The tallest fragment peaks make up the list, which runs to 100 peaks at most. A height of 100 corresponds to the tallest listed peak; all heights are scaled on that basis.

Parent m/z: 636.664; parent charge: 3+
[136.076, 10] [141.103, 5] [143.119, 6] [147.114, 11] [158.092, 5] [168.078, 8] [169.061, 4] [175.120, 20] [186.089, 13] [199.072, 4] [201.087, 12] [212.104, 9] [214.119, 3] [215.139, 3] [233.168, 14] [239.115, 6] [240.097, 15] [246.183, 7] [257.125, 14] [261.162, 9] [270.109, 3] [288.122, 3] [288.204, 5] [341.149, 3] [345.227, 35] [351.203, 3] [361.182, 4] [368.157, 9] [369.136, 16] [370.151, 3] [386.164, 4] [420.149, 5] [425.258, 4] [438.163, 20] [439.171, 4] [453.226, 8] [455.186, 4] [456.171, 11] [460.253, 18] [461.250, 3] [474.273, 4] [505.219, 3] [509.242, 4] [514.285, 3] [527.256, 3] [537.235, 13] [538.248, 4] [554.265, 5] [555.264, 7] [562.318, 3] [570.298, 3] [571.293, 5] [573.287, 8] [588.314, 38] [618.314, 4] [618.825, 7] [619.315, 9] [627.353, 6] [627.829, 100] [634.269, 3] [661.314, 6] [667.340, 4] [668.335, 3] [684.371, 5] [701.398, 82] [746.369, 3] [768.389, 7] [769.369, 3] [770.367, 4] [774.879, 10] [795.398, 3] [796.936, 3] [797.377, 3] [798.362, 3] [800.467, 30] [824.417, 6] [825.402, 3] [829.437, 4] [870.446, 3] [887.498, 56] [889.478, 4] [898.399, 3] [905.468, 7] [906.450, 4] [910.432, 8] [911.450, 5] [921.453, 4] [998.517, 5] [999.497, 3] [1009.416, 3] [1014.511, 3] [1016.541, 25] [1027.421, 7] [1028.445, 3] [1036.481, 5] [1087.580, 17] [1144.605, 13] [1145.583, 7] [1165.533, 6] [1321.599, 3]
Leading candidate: IFVGGIK[+27.9949]EDTEEHHLR (confidence 0.20) or LFVGGIK[+27.9949]EDTEEHHLR (confidence 0.20)
Fragment annotation, assuming the first: 158.092 y1-NH3, 175.120 y1, 233.168 a2, 261.162 b2, 288.204 y2, 425.258 y3, 474.273 b5, 562.318 y4, 661.314 y10++, 746.369 y12++, 774.879 y13++, 824.417 y14++, 921.453 y7, 1036.481 y8, 1165.533 y9, 1321.599 y10

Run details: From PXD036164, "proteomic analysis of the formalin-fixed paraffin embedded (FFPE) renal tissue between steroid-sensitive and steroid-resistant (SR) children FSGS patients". The sample was prepared from Homo sapiens. FFPE sections deparaffinized (xylene, ethanol series), lysed/reduced/alkylated at 99°C, trypsin digested, C18 desalted; EASY-nLC 1200 C18 75 min gradient on Q Exactive HF-X, DDA, HCD. Enzyme: trypsin. The experiment used HCD for fragmentation.